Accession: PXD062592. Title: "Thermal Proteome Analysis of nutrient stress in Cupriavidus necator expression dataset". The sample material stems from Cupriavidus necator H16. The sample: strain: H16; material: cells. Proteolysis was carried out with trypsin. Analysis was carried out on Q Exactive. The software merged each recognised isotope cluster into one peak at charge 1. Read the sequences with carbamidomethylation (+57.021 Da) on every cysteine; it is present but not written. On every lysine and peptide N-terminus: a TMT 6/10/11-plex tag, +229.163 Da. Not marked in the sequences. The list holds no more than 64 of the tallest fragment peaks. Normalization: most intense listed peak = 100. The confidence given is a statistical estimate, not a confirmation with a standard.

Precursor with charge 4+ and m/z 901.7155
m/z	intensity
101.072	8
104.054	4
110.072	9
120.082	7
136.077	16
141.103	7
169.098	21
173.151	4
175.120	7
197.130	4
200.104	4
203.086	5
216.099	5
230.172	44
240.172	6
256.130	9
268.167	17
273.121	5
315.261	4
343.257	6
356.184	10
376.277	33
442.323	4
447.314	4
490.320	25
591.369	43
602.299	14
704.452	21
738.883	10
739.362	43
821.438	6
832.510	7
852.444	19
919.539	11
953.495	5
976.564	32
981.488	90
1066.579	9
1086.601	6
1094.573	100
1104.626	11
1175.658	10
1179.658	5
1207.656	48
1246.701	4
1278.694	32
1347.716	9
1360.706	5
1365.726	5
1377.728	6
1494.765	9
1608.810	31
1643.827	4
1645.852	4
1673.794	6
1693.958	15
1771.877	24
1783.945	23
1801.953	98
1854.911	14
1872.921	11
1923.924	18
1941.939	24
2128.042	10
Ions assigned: 376.277 y1 +K; 490.320 y2 +N; 591.369 y3 +T; 704.452 y4 +L; 832.510 y5 +Q; 919.539 y6 +S; 976.564 y7 +G; 1104.626 y8 +Q; 1175.658 y9 +A; 1246.701 y10 +A; 1377.728 y11 +M; 602.299 b3 +QED; 739.362 b4 +H; 852.444 b5 +I; 981.488 b6 +E; 1094.573 b7 +L; 1207.656 b8 +I; 1278.694 b9 +A; 1365.726 b10 +S; 1494.765 b11 +E; 1608.810 b12 +N; 1771.877 b13 +Y; 1872.921 b14 +T; 2128.042 b17 +SPA; 1360.706 y11-NH3; 1347.716 b10-H2O; 738.883 b11-H2O^2+; 1854.911 b14-H2O; 1941.939 b15-H2O; 953.495 a6; 1066.579 a7; 1179.658 a8; 141.103 internal PA-CO; 169.098 internal PA; 200.104 internal AQ; 203.086 internal MA; 216.099 internal SQ; 256.130 internal SPA; 268.167 internal PAV; 273.121 internal QGS; 101.072 immonium Q; 104.054 immonium M; 110.072 immonium H; 136.077 immonium Y; 230.172 cleaved tag
Best hit: QEDHIELIASENYTSPAVMAAQGSQLTNK
Confidence: almost certain, 99%
Other possibilities: none in contention
Elemental formula: C149[13C]8H253N39[15N]2O53S; Precursor error: +1.0 ppm; Bonds covered: 24 of 28; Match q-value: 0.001; Protein match: Serine hydroxymethyltransferase (glyA, Q0K7W0); Residues: 27-55; Neutral mass: 3602.833 Da